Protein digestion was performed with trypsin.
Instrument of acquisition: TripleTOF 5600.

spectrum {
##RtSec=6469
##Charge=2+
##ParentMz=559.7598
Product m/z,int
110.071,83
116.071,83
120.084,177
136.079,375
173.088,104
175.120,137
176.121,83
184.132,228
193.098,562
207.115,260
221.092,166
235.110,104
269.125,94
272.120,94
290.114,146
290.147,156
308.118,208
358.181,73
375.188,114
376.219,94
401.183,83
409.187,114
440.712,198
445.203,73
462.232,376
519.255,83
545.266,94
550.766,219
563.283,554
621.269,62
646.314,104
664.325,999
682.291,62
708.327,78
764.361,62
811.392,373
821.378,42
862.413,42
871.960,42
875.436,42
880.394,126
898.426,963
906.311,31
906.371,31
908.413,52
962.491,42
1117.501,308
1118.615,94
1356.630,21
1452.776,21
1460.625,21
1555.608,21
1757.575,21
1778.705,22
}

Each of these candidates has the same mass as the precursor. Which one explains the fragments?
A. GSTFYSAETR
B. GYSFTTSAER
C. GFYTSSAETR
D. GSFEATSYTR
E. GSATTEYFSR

Answer: B
Totals of matched b and y ions: 2 for A, 8 for B, 2 for C, 1 for D and 1 for E.

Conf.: 99%
Matched peaks: 175.120 -> y1, 462.232 -> y4, 563.283 -> y5, 664.325 -> y6, 811.392 -> y7, 898.426 -> y8, 221.092 -> b2, 308.118 -> b3, 445.203 -> y4-NH3, 545.266 -> y5-H2O, 646.314 -> y6-H2O, 440.712 -> y8-H2O²⁺, 290.114 -> b3-H2O, 193.098 -> a2, 207.115 -> int. SF-CO, 235.110 -> int. SF, 120.084 -> imm F